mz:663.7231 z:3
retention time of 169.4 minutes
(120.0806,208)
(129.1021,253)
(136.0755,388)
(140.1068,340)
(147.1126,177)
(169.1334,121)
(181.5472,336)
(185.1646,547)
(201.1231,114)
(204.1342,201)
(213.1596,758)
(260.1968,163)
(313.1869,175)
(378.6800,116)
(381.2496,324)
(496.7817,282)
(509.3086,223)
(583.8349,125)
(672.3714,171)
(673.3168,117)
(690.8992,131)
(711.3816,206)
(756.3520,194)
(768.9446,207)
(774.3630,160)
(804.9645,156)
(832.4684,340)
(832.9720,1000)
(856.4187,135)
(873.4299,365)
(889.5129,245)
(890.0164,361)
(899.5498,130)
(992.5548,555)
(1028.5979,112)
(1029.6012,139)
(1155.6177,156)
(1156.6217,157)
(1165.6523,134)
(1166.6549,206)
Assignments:
213.1596  b2+
992.5548  y8+
185.1646  a2+
136.0755  imm Y
832.4684  y13++
381.2496  PVK[+56.0262] internal
496.7817  y8++
129.1021  y1-H2O+
509.3086  PVK[+56.0262]Q internal
120.0806  imm F
711.3816  y6+
204.1342  y2+
147.1126  y1+
672.3714  PVK[+56.0262]QY internal
1156.6217  y9+ iso1
1155.6177  y9+
Interpretation: VLIPVK[+56.0262]QYPK[+56.0262]FNFVGK 40% or other 60%
Measured neutral mass: 1988.147 Da

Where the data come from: Organisms in this study: Escherichia coli and Homo sapiens. Enzymatic digestion was performed using trypsin. Tandem mass spectra were obtained on Orbitrap Eclipse by means of HCD fragmentation.